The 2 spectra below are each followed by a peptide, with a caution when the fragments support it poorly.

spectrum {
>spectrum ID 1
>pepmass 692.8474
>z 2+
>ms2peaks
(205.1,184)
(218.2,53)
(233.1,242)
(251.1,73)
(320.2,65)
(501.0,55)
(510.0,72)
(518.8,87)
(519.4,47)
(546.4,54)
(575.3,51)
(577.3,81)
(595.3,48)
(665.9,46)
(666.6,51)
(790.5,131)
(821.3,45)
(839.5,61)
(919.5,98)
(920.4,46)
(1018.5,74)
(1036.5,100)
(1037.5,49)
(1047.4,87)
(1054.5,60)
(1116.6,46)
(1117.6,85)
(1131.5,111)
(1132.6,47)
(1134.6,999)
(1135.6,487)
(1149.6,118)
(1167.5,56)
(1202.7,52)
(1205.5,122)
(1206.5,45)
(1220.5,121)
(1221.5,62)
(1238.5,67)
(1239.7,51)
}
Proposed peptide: [Acetyl]-HASQELMNTIAK - 0.80
What each peak is: [(218.2, "y2"), (233.1, "b2-H2O"), (251.1, "b2"), (320.2, "b3-H2O"), (518.8, "b9-H2O 2+"), (546.4, "y5"), (577.3, "b5-H2O"), (595.3, "b5"), (790.5, "y7"), (821.3, "b7-H2O"), (839.5, "b7"), (919.5, "y8"), (920.4, "y8 isotope"), (1036.5, "b9-H2O"), (1047.4, "y9"), (1054.5, "b9"), (1116.6, "y10-H2O"), (1117.6, "y10-NH3"), (1134.6, "y10"), (1135.6, "y10 isotope"), (1149.6, "b10-H2O"), (1167.5, "b10"), (1205.5, "y11"), (1206.5, "y11 isotope"), (1220.5, "b11-H2O"), (1238.5, "b11")]

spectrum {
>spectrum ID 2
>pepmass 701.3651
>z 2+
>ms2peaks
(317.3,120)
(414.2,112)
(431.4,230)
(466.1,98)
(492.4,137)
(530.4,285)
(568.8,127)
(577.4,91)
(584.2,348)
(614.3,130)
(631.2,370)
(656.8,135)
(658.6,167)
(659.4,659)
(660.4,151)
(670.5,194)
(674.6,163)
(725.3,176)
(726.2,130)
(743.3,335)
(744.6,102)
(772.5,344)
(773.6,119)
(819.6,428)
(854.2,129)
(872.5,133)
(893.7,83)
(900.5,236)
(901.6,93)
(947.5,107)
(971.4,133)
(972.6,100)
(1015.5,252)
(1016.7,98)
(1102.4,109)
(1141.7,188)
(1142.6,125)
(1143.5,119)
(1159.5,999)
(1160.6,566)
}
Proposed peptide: [Acetyl]-VTGSDQIEVNGLK - 0.75
What each peak is: [(317.3, "y3"), (414.2, "y4-NH3"), (431.4, "y4"), (530.4, "y5"), (631.2, "y12 2+"), (659.4, "y6"), (660.4, "y6 isotope"), (725.3, "b7-H2O"), (743.3, "b7"), (772.5, "y7"), (773.6, "y7 isotope"), (872.5, "b8"), (900.5, "y8"), (901.6, "y8 isotope"), (971.4, "b9"), (1015.5, "y9"), (1016.7, "y9 isotope"), (1102.4, "y10"), (1159.5, "y11"), (1160.6, "y11 isotope")]

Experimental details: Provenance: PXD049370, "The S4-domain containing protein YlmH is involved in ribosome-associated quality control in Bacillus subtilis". The sample was prepared from Bacillus subtilis subsp. subtilis str. 168. Sample details: strain: 168; material: cells; medium: LB; extract: anti-FLAG affinity pull-down, in-gel tryptic digest. The sample was digested using trypsin. Source instrument: Q Exactive Plus. Fragment masses are of low resolution, good to about 0.5 m/z.